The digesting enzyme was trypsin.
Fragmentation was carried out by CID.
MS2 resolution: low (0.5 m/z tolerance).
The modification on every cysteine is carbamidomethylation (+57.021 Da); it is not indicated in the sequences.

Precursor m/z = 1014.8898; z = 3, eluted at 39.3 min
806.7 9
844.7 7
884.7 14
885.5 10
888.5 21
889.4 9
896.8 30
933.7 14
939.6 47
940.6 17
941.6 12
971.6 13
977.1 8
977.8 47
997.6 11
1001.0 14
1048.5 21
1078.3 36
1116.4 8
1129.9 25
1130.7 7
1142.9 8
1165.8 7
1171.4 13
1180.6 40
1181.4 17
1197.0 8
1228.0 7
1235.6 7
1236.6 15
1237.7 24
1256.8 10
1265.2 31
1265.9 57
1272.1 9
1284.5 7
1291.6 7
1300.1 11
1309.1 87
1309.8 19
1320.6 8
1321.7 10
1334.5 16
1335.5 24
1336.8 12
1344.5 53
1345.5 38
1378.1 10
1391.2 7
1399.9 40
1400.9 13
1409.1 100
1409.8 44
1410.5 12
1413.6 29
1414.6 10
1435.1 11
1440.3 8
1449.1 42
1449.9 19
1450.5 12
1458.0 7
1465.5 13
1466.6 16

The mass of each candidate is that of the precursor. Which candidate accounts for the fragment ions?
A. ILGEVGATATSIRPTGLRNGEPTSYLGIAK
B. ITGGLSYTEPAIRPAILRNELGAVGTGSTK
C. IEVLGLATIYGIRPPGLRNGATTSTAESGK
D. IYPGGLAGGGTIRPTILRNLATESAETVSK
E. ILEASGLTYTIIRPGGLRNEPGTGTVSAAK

E. The number of matched b and y ions is 9 for A, 4 for B, 7 for C, 3 for D and 22 for E.

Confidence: near certain
Peak labels: 806.7: y17^2+; 884.7: y18^2+; 888.5: y10; 889.4: y10 iso1; 939.6: y28^3+; 997.6: y20^2+; 1078.3: b20^2+; 1129.9: y22^2+; 1180.6: y23^2+; 1236.6: y24^2+; 1265.2: y25^2+; 1309.1: y26^2+; 1334.5: b26^2+; 1344.5: y27^2+; 1378.1: b27^2+; 1409.1: y28^2+; 1413.6: b28^2+; 1449.1: b29^2+; 1458.0: y15; 1465.5: y29^2+